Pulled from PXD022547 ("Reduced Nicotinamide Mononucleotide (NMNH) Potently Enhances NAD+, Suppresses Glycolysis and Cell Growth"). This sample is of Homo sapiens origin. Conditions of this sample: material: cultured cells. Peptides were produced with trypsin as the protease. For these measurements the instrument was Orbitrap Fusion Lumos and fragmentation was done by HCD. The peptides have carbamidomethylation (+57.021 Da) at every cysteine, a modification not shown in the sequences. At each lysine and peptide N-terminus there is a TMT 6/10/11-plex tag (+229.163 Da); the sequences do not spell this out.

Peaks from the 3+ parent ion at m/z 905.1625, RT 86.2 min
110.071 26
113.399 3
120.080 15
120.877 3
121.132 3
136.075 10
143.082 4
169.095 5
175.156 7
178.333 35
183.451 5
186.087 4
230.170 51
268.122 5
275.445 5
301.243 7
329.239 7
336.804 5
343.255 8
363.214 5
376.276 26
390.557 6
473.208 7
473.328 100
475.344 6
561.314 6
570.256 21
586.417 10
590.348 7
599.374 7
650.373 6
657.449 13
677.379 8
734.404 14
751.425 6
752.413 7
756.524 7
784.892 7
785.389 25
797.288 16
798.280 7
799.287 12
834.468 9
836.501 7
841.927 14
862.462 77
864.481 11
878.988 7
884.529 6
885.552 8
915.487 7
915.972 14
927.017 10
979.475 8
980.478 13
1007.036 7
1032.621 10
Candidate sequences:
1. VGFGSGQPPPYDHLFEVALPK 99%
PTMs: only the fixed ones
Elemental formula: C123[13C]8H195N27[15N]2O33
Monoisotopic mass: 2712.4681 Da
Explained intensity: 60%
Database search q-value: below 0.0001
Source protein: Hamartin (TSC1, Q92574)
Location: 594-614
Species: Homo sapiens
Neutral mass: 2712.466 Da
What each peak is:
110.071 26 imm. H
113.399 3 ?
120.080 15 imm. F
120.877 3 ?
121.132 3 ?
136.075 10 imm. Y
143.082 4 ?
169.095 5 ?
175.156 7 ?
178.333 35 ?
183.451 5 ?
186.087 4 internal GQ
230.170 51 intact tag
268.122 5 ?
275.445 5 ?
301.243 7 a1
329.239 7 b1
336.804 5 ?
343.255 8 ?
363.214 5 ?
376.276 26 y1
390.557 6 ?
473.208 7 ?
473.328 100 y2
475.344 6 ?
561.314 6 ?
570.256 21 internal PPPYD
586.417 10 y3
590.348 7 b4
599.374 7 ?
650.373 6 ?
657.449 13 y4
677.379 8 b5
734.404 14 b6
751.425 6 ?
752.413 7 ?
756.524 7 y5
784.892 7 b13++
785.389 25 ?
797.288 16 ?
798.280 7 ?
799.287 12 ?
834.468 9 a7
836.501 7 ?
841.927 14 ?
862.462 77 b7
864.481 11 ?
878.988 7 ?
884.529 6 ?
885.552 8 y6
915.487 7 ?
915.972 14 ?
927.017 10 ?
979.475 8 b16++
980.478 13 ?
1007.036 7 ?
1032.621 10 y7